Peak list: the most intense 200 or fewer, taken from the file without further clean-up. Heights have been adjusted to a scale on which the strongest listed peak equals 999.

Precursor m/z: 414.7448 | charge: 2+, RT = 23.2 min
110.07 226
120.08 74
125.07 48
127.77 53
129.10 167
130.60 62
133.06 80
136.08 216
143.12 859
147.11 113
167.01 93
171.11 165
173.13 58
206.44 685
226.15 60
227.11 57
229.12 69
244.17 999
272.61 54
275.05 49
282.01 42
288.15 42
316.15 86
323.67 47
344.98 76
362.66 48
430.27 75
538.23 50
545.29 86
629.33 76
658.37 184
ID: AVLDSVPK (almost certain, 99%)
Modified residues: none; Chemical formula: C37H65N9O12; Theoretical neutral mass: 827.4753 Da; Mass error: -0.3 ppm; Matched intensity: 57%; Cleavages seen: 5 of 7; Protein: Pyruvate/ketoisovalerate oxidoreductases common subunit gamma (PF1773, Q8U044); Species: Pyrococcus furiosus; Neutral mass: 827.475 Da
Fragment annotation: y1-H2O = 129.10, a2 = 143.12, y1 = 147.11, b2 = 171.11, y2-H2O = 226.15, internal LD = 229.12, y2 = 244.17, internal LDS = 316.15, y4 = 430.27, y5 = 545.29, y6 = 658.37

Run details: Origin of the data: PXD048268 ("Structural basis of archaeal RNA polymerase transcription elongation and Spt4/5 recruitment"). Sample source (organism): Pyrococcus furiosus. The sample: strain: HisOnly; material: His-tag affinity eluate from cell lysate; genotype: plasmid expressing 6xHis-tag only; treatment: pulldown bait: His-tag only (control); time: 12 hours growth; medium: half-strength SME with yeast extract, peptone, pyruvate; setting: 95 °C, anaerobic. The digestion used trypsin. The mass spectrometer used for acquisition was Q Exactive HF.